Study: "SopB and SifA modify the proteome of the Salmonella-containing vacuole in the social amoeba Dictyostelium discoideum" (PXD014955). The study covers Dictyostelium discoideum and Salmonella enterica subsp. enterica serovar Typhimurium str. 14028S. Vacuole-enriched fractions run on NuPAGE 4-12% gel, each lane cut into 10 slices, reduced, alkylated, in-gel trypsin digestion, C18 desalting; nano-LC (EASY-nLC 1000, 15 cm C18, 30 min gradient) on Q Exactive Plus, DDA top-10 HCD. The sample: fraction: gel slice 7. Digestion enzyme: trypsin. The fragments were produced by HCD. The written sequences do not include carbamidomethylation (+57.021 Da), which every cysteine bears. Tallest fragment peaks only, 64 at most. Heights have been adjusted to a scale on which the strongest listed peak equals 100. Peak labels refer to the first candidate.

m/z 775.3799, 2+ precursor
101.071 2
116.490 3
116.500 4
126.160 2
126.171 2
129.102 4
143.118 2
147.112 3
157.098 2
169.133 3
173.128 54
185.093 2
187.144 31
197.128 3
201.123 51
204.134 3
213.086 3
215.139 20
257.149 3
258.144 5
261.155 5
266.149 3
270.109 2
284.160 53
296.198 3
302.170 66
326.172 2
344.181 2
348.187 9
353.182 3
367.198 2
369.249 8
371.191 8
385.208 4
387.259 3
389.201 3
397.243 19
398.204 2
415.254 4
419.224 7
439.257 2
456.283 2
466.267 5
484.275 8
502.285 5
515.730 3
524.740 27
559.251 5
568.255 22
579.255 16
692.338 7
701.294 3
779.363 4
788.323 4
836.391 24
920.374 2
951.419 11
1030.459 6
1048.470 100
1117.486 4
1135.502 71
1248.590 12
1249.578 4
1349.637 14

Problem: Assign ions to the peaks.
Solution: 147.11 [y1 +K]; 204.13 [y2 +G]; 261.16 [y3 +G]; 348.19 [y4 +S]; 419.22 [y5 +A]; 579.26 [y6 +C]; 692.34 [y7 +L]; 779.36 [y8 +S]; 836.39 [y9 +G]; 951.42 [y10 +D]; 1048.47 [y11 +P]; 524.74 [y11++]; 1135.50 [y12 +S]; 568.26 [y12++]; 1248.59 [y13 +I]; 1349.64 [y14 +T]; 201.12 [b2 +TV]; 302.17 [b3 +T]; 415.25 [b4 +I]; 502.29 [b5 +S]; 129.10 [y1-H2O]; 1030.46 [y11-H2O]; 515.73 [y11-H2O++]; 1117.49 [y12-H2O]; 559.25 [y12-H2O++]; 284.16 [b3-H2O]; 397.24 [b4-H2O]; 484.28 [b5-H2O]; 173.13 [a2]; 387.26 [a4]; 157.10 [SP-CO internal]; 185.09 [SP internal]; 187.14 [TI-CO internal]; 197.13 [TI-H2O internal]; 213.09 [PD internal]; 215.14 [TI internal]; 258.14 [GSL internal]; 270.11 [PDG internal]

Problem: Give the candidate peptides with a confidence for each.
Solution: TVTISPDGSLCASGGK
Chance of being right: 99%

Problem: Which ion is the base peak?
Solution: You are looking at y11 at m/z 1048.470, which corresponds to the last 11 residues (PDGSLCASGGK), charge 1+.

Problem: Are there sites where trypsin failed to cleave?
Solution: It has none.